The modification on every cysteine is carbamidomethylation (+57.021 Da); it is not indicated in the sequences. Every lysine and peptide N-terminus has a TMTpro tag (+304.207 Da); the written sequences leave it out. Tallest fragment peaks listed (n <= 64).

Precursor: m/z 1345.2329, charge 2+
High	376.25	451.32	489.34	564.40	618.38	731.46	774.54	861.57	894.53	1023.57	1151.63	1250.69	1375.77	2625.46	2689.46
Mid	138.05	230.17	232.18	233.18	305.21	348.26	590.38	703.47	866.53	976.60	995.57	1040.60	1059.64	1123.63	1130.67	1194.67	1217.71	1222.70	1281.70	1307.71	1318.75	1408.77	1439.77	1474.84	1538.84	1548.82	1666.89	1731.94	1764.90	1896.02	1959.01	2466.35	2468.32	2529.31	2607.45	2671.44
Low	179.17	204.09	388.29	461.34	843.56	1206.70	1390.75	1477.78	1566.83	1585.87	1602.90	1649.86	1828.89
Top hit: AIEIYEQVGTSAM[+15.9949]DSPLLK
Certainty: almost certain, 99%
PTMs: oxidation on M13
Precursor mass error: -1.1 ppm
Backbone bonds with an ion: 17 of 18
Protein: Alpha-soluble NSF attachment protein isoform X2 (NAPA, A0A9F5IVT5)
Position in protein: 184-202
Organism: Python bivittatus
Observed mass: 2688.451 Da
Stretches of unproven order: P16-L17
Fragment matches: 305.21 cleaved tag, 348.26 a1, 376.25 b1, 451.32 y1, 461.34 a2, 489.34 b2, 564.40 y2, 590.38 a3, 618.38 b3, 703.47 a4, 731.46 b4, 774.54 y4, 843.56 y5-H2O, 861.57 y5, 866.53 a5, 894.53 b5, 976.60 y6, 995.57 a6, 1023.57 b6, 1059.64 y7-CH4SO, 1123.63 y7, 1130.67 y8-CH4SO, 1151.63 b7, 1194.67 y8, 1217.71 y9-CH4SO, 1222.70 a8, 1250.69 b8, 1281.70 y9, 1307.71 b9, 1318.75 y10-CH4SO, 1375.77 y11-CH4SO, 1390.75 b10-H2O, 1408.77 b10, 1439.77 y11, 1474.84 y12-CH4SO, 1477.78 b11-H2O, 1538.84 y12, 1548.82 b12-H2O, 1566.83 b12, 1602.90 y13-CH4SO, 1649.86 y13-NH3, 1666.89 y13, 1731.94 y14-CH4SO, 1764.90 b14-CH4SO, 1828.89 b14, 1959.01 y15, 2689.46 precursor

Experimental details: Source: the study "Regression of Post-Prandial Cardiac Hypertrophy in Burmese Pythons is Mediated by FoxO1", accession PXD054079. Sample organism: Python bivittatus. Sample details: material: heart ventricle tissue; mixed: pooled feeding timepoints (TMT multiplex). Enzyme used for proteolysis: trypsin. Instrument | Q Exactive HF-X. These are deconvoluted peaks, so an ion of higher charge, the precursor included, can appear at its 1+ m/z.